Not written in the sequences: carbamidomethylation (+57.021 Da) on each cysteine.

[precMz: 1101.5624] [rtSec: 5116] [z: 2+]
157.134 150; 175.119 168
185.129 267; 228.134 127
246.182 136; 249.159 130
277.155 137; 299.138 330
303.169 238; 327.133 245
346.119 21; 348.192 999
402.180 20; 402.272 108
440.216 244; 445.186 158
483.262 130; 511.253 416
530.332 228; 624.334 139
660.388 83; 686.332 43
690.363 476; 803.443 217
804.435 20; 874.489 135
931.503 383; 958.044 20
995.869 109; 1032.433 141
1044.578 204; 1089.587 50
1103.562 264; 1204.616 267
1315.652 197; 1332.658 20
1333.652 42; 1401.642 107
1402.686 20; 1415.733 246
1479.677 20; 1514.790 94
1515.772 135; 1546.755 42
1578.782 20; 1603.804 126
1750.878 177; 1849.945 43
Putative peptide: ALYYIVM[+15.9949]QCLGAICGAGVVK (prob. 0.99)
Chemical formula: C98H160N24O27S3
Mass error: +2.5 ppm
Intensity explained: 72%
Backbone bonds with an ion: 14 of 19
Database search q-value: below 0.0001
Protein match: Aquaporin PIP1-1 (PIP1-1, P61837)
Position in protein: 132-151
Organism: Arabidopsis thaliana
Neutral mass: 2201.110 Da
Order not fixed by the main ion series: A1-L2, V6-M7, G15-A16, G17-V18, V19-K20
Peak annotations: 246.182: y2+; 402.272: y4+; 530.332: y6+; 690.363: y7+; 803.443: y8+; 874.489: y9+; 931.503: y10+; 1044.578: y11+; 1204.616: y12+; 1332.658: y13+; 1578.782: y15+; 185.129: b2+; 348.192: b3+; 511.253: b4+; 624.334: b5+; 1315.652: y13-NH3+; 1514.790: y15-CH4SO+; 157.134: a2+; 483.262: a4+; 228.134: internal-AGV; 249.159: internal-LY-CO; 277.155: internal-LY; 299.138: internal-YY-CO; 327.133: internal-YY; 346.119: internal-CGAG; 402.180: internal-QCL; 440.216: internal-LYY

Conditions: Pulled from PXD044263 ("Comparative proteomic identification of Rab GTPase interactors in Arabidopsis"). Sample origin: Arabidopsis thaliana. Sample details: strain: Col-0; material: roots; treatment: naphthyl acetic acid; dose: 5 µM; time: 3 days after treatment (17 days growth); medium: 0.3x Murashige and Skoog, 1% sucrose, liquid; extract: anti-GFP co-immunoprecipitation of crosslinked microsomes. Proteins were digested with trypsin. Run on Q Exactive.